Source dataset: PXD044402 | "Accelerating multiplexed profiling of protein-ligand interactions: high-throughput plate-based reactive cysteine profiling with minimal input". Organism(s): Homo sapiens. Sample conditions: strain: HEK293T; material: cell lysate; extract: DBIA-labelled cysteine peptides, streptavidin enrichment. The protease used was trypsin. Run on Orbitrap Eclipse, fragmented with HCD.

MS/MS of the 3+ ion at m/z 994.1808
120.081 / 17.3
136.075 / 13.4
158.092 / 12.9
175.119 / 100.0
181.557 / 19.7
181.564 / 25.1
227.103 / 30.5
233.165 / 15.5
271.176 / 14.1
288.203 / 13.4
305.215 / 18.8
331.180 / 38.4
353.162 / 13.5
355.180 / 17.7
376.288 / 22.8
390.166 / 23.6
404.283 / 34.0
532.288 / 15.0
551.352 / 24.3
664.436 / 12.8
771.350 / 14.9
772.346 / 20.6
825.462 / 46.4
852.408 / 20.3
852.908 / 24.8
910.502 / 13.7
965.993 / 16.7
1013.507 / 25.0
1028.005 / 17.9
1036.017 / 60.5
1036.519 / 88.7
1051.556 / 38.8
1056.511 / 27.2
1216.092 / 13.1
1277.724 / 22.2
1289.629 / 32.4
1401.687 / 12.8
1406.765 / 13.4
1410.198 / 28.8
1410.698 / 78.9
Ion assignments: [(175.119, "y1+"), (288.203, "y2+"), (825.462, "y6+"), (1051.556, "y8+"), (1277.724, "y10+"), (1406.765, "y11+"), (158.092, "y1-NH3+"), (271.176, "y2-NH3+"), (532.288, "y4-NH3+"), (390.166, "internal PEY"), (120.081, "immonium F"), (136.075, "immonium Y")]
Shortlist:
  LSARRDLIMDNC[Carbamidomethyl]EELIPEYLNFIR [fairly confident, 90%]
Formula: C130H210N36O40S2
Source protein: Putative heat shock protein HSP 90-alpha A4 (HSP90AA4P, Q58FG1)
Residues: 167-190
Stretches of unproven order: L1-E13, P17-E18, Y19-F22